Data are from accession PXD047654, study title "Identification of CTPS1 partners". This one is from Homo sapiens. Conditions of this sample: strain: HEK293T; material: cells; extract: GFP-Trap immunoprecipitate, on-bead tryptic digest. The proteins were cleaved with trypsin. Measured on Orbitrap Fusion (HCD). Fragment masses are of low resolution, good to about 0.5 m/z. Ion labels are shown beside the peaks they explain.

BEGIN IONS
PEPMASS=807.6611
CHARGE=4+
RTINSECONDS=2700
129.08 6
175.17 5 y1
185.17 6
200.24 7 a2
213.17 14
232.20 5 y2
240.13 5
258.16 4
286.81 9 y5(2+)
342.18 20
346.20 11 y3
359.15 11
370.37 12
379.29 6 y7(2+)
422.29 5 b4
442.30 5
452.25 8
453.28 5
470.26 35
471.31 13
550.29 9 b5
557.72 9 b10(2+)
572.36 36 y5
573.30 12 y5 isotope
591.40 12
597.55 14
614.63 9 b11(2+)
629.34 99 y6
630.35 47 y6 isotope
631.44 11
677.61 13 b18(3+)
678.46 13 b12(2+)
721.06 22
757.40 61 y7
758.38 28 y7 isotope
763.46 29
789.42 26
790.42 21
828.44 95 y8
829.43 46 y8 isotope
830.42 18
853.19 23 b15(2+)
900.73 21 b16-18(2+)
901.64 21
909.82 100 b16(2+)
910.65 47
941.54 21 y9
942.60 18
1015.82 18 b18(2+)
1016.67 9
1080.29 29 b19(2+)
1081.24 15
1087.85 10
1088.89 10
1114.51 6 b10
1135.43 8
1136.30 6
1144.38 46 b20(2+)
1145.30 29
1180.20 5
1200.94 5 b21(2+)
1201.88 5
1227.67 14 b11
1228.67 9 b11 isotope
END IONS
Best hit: LNGHQLENHALKVSYIPDEQIAQGPENGR
How sure: confident, 99%
Not ruled out: none
Precursor error: +1.0 ppm
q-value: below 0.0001
From protein: Insulin-like growth factor 2 mRNA-binding protein 1 (IGF2BP1, Q9NZI8)
Protein's organism: Homo sapiens
Neutral mass: 3226.615 Da